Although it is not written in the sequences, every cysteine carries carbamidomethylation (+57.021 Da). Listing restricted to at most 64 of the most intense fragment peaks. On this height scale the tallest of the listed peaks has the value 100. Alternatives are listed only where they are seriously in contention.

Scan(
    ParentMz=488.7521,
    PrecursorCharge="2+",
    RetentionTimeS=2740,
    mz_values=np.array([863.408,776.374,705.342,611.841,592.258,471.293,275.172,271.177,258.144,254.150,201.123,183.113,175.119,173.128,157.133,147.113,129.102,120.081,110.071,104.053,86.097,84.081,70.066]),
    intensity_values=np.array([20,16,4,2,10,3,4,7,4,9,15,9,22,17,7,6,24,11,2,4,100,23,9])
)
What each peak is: 84.081: imm K-NH3, 86.097: imm L/I, 129.102: y1-H2O, 147.113: y1, 173.128: a2, 183.113: b2-H2O, 201.123: b2, 254.150: b3-H2O, 258.144: y2-NH3, 275.172: y2, 592.258: y5, 705.342: y6, 776.374: y7, 863.408: y8
Leading candidate: ISALSDDQK (0.99)
Mods: none
Formula: C40H69N11O17
Theoretical neutral mass: 975.4873 Da
Precursor error: +2.4 ppm
Bonds covered: 6 of 8
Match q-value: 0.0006
Protein match: Selenide, water dikinase (selD, P59392)
Protein positions: 284-292
Precursor neutral mass: 975.490 Da
Residues the ladder does not order: S5-D7

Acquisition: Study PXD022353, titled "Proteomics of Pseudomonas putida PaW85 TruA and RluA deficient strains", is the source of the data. The sample originates from Pseudomonas putida KT2440. Experimental condition: strain: PaW85 (KT2440 isogenic); material: whole cells; genotype: truA deletion; medium: M9 glucose + casamino acids; time: mid-log phase. The proteins underwent trypsin digestion. Which instrument? LTQ Orbitrap XL.